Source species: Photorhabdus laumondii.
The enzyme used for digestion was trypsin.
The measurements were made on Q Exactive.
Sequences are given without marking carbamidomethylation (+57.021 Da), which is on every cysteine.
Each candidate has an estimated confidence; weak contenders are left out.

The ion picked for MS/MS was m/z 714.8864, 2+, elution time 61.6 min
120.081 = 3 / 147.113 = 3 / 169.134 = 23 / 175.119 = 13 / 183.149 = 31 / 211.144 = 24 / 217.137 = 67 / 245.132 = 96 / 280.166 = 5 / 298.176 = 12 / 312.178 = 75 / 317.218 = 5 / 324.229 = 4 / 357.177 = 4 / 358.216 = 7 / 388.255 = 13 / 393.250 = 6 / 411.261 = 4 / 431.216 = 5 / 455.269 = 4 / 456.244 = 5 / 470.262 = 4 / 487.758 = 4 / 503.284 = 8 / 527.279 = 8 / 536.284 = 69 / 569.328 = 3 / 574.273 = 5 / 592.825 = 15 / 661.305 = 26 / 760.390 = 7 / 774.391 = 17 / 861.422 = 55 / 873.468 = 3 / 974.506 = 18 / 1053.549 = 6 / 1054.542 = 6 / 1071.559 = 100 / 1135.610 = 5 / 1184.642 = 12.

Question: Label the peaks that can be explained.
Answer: 120.081 is imm(F), 175.119 is y1, 183.149 is int(LP-CO), 211.144 is int(LP), 217.137 is a2, 245.132 is b2, 280.166 is int(PLS-H2O), 298.176 is int(PLS), 312.178 is y2, 324.229 is int(LPL), 358.216 is b3, 411.261 is int(LPLS), 431.216 is y7++, 455.269 is b4, 487.758 is y8++, 527.279 is y9-H2O++, 536.284 is y9++, 574.273 is y4, 592.825 is y10++, 661.305 is y5, 774.391 is y6, 861.422 is y7, 974.506 is y8, 1053.549 is y9-H2O, 1054.542 is y9-NH3, 1071.559 is y9, 1184.642 is y10

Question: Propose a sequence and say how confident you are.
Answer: LMLPLSLSFDHR
Match probability: 0.99
Apparently also in the isolation window: LDQLNDLLDGALK (2+), giving 147.113 is y1, 357.177 is b3, 388.255 is y4, 470.262 is b4, 503.284 is y5